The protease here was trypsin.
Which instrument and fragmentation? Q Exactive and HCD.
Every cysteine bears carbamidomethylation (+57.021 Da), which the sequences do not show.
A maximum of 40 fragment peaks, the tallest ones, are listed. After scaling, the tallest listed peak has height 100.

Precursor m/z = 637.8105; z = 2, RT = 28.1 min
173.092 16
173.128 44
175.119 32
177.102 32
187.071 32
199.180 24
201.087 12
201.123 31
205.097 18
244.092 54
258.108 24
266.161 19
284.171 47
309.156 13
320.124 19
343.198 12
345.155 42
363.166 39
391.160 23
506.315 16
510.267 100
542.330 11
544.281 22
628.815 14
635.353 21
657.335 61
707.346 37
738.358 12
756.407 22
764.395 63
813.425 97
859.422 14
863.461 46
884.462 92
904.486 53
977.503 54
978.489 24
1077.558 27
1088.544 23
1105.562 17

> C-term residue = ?
It is lysine (K).

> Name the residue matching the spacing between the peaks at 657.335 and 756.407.
The residue mass of valine (V) is 99.068, which matches the gap of 99.072.

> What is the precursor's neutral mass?
Neutral mass = 2 × (m/z − 1.00728) = 1273.606 Da.

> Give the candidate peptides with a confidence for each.
ADGFAGVFPEHK, 99%

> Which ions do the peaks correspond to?
y2 = 284.17 | y4 = 510.27 | y5 = 657.34 | y6 = 756.41 | y7 = 813.43 | y8 = 884.46 | y10 = 1088.54 | b2 = 187.07 | b3 = 244.09 | b4 = 391.16 | y2-18 = 266.16 | a4 = 363.17 | int(GF-28) = 177.10 | int(GF) = 205.10 | int(DGF) = 320.12